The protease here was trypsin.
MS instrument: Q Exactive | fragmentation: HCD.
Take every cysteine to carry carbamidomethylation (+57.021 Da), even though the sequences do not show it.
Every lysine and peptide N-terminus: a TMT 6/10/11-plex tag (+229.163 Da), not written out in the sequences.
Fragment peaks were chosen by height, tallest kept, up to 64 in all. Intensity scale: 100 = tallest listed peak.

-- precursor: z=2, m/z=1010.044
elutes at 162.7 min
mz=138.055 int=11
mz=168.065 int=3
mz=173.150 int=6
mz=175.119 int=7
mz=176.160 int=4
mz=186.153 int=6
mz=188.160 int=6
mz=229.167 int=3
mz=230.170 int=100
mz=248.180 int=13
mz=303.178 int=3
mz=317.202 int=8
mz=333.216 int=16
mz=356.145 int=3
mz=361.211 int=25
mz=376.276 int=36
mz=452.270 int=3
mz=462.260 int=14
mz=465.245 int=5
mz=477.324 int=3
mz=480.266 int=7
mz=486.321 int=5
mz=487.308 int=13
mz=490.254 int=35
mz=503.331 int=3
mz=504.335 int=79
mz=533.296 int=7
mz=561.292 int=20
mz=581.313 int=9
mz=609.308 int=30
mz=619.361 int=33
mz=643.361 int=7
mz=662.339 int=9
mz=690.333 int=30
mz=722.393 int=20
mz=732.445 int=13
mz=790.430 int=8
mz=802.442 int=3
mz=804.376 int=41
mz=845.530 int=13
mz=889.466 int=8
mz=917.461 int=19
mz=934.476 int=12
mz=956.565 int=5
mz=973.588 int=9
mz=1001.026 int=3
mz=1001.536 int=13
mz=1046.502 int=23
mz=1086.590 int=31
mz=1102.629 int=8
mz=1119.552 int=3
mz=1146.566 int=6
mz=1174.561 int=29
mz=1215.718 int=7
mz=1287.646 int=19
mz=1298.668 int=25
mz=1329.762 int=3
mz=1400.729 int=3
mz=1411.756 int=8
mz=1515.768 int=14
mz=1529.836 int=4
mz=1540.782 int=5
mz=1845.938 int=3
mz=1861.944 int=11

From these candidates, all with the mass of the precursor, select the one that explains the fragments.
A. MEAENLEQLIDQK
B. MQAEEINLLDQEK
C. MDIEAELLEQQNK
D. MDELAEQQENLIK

A; MEAENLEQLIDQK. Totals of matched b and y ions: 21 for A, 2 for B, 2 for C and 6 for D.

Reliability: 99%
Fragment assignments:
  230.170 whole tag
  333.216 a1
  361.211 b1
  376.276 y1
  462.260 a2
  486.321 y2-H2O
  487.308 y2-NH3
  490.254 b2
  504.335 y2
  533.296 a3
  561.292 b3
  619.361 y3
  662.339 a4
  690.333 b4
  732.445 y4
  804.376 b5
  845.530 y5
  889.466 a6
  917.461 b6
  956.565 y6-NH3
  973.588 y6
  1001.536 precursor-NH3^2
  1046.502 b7
  1102.629 y7
  1146.566 a8
  1174.561 b8
  1215.718 y8
  1287.646 b9
  1329.762 y9
  1400.729 b10
  1515.768 b11
  1529.836 y11